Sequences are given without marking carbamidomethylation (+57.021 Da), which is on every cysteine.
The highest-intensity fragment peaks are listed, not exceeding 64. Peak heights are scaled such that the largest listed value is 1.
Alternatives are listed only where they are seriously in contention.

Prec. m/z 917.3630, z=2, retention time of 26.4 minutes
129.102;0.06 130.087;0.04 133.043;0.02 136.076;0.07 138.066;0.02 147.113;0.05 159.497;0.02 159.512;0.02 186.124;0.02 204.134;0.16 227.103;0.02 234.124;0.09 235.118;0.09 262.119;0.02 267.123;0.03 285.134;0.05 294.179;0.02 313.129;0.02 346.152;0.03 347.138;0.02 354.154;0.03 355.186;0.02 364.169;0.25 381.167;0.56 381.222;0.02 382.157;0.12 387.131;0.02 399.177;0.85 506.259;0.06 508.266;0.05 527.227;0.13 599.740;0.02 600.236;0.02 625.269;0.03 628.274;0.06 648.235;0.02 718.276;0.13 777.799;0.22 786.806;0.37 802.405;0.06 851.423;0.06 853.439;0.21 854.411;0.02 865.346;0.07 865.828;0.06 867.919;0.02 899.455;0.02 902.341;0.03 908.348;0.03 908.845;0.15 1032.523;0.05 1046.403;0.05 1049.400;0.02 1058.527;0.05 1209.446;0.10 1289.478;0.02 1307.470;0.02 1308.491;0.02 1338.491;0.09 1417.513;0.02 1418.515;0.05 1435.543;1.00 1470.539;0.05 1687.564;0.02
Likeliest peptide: NFHPECFNCTYCGK (confidence 99%)
Modifications: only the fixed ones
Formula: C78H108N22O24S3
Theoretical neutral mass: 1832.7069 Da
Precursor error: +2.5 ppm
Backbone bonds with an ion: 12 of 13
Observed mass: 1832.711 Da
Identified fragments: 147.113 y1 | 204.134 y2 | 364.169 y3 | 527.227 y4 | 628.274 y5 | 902.341 y7 | 1049.400 y8 | 1209.446 y9 | 1338.491 y10 | 1435.543 y11 | 718.276 y11²⁺ | 786.806 y12²⁺ | 262.119 b2 | 399.177 b3 | 625.269 b5 | 1046.403 b8 | 1307.470 b10 | 1470.539 b11 | 129.102 y1-H2O | 130.087 y1-NH3 | 186.124 y2-H2O | 346.152 y3-H2O | 347.138 y3-NH3 | 1417.513 y11-H2O | 1418.515 y11-NH3 | 777.799 y12-H2O²⁺ | 381.167 b3-H2O | 382.157 b3-NH3 | 1289.478 b10-H2O | 234.124 a2 | 908.348 precursor-H2O²⁺ | 908.845 precursor-NH3²⁺ | 227.103 PE internal | 235.118 HP internal | 285.134 FH internal | 387.131 PEC internal | 133.043 Imm-C(cam) | 136.076 Imm-Y

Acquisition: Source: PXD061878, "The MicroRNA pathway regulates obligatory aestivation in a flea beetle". The material is from Psylliodes chrysocephalus. Experimental condition: material: whole body, adult females (pool of 4). The peptides result from digestion with trypsin. Setup: Q Exactive, HCD.